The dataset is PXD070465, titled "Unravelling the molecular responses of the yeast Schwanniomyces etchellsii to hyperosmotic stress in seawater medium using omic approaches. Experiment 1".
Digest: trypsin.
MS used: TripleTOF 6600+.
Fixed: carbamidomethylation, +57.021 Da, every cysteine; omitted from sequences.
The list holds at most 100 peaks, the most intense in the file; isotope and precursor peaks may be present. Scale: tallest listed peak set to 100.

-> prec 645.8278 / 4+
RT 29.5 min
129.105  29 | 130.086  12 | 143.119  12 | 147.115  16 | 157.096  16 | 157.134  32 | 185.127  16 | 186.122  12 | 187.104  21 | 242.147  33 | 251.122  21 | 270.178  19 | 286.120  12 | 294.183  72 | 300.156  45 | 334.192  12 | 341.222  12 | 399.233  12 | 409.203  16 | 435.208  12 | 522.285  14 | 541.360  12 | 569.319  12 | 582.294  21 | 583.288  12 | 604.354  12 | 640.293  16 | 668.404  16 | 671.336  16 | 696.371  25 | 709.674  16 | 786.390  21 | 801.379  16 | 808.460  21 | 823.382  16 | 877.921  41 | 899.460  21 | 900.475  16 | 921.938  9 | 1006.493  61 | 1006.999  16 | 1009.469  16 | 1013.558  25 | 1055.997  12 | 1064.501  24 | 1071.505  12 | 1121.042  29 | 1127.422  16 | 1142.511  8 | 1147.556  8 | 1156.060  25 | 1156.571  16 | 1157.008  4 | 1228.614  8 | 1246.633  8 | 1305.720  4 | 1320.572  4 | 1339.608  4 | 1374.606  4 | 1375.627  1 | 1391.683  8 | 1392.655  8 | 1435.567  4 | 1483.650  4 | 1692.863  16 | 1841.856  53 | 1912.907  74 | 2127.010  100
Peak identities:
- 147.12: y1 +K
- 294.18: y2 +F
- 409.20: y3 +D
- 522.29: y4 +L
- 1228.61: y10
- 1391.68: y11 +Y
- 877.92: y14^2+ +SEF
- 1841.86: y15 +S
- 1912.91: y16 +A
- 1006.49: y17^2+ +V
- 671.34: y17^3+
- 2127.01: y18 +D
- 709.67: y18^3+
- 1156.06: y20^2+ +AL
- 157.10: b2 +VG
- 270.18: b3 +I
- 341.22: b4 +A
- 569.32: b6 +LD
- 668.40: b7 +V
- 130.09: y1-17
- 1147.56: y20-17^2+
- 808.46: b9-18
- 129.11: a2
- 157.13: internal IA-28
- 185.13: internal IA
- 300.16: internal ALD
- 1007.00: y17^2+ isotope
- 1156.57: y20^2+ isotope
Rank 1: VGIALDVASSEFYKDGKYDLDFK, high, 99%
Modifications: none | Molecular formula: C119H178N26O38 | Theoretical neutral mass: 2579.2795 Da | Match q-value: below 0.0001 | Precursor neutral mass: 2579.282 Da | Residues the ladder does not order: V1-G2, S10-F12, K14-D19